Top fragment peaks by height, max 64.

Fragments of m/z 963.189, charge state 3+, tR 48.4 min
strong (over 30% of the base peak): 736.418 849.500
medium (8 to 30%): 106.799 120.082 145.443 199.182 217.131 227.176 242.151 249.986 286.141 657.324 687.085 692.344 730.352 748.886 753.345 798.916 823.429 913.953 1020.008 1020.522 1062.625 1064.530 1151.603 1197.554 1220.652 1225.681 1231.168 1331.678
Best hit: LLTVDTTHPELGLSANYNVIPGFLFR
Confidence: 60%
Peak identities:
* 120.082 = imm(F)
* 199.182 = a2
* 227.176 = b2
* 736.418 = y6
* 823.429 = b16-NH3++
* 849.500 = y7
* 1020.008 = b19++
* 1062.625 = y9
* 1220.652 = b11
* 1225.681 = y10

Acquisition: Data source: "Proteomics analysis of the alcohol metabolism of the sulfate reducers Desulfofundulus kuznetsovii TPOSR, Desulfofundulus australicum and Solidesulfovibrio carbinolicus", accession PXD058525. Sample conditions: material: cells; genotype: wild type; treatment: electron donor: methanol; dose: 20 mM; medium: sulfate basal medium with cobalt and vitamin B12; time: mid-exponential phase. Digestion: trypsin. Instrument: Orbitrap Exploris 480 (fragmentation by HCD).